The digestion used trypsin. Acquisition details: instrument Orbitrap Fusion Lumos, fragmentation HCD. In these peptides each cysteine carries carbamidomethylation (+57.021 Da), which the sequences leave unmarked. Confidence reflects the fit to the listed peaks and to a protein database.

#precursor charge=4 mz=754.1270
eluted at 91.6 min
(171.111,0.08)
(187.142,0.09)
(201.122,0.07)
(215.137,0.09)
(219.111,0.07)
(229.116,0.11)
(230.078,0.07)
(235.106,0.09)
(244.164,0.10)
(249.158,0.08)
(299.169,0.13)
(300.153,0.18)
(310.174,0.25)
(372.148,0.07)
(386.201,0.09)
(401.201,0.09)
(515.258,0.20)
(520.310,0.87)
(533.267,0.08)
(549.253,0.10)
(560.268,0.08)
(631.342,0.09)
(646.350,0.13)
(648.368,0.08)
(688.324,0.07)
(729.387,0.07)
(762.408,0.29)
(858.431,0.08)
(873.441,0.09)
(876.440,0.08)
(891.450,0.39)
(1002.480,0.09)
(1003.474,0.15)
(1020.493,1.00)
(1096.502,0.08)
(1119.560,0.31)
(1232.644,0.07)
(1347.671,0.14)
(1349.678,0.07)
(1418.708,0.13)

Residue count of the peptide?
26 residues.

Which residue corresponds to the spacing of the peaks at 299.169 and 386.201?
For a gap of 87.032, the match is serine (S), with residue mass 87.032.

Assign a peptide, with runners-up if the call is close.
* AVQSFLTELDNYTLADLVEENQPLYK | 0.99

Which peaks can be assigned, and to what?
y2 310.174 | y4 520.310 | y5 648.368 | y6 762.408 | y7 891.450 | y8 1020.493 | y9 1119.560 | y10 1232.644 | y11 1347.671 | y12 1418.708 | b2 171.111 | b3 299.169 | b4 386.201 | b5 533.267 | b6 646.350 | b8 876.440 | y5-NH3 631.342 | y7-H2O 873.441 | y8-H2O 1002.480 | y8-NH3 1003.474 | b5-H2O 515.258 | b7-H2O 729.387 | b8-H2O 858.431 | int(LT-CO) 187.142 | int(LD-CO) 201.122 | int(LT) 215.137 | int(LD) 229.116 | int(DN) 230.078 | int(SF) 235.106 | int(LAD) 300.153 | int(ENQ) 372.148 | int(TLAD) 401.201

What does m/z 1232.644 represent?
You are looking at y10 at m/z 1232.644, which corresponds to the last 10 residues (LVEENQPLYK), charge 1+.

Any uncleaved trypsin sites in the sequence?
No missed sites.

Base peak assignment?
The signal at m/z 1020.493 is annotated y8: the last 8 residues (EENQPLYK), charge 1+.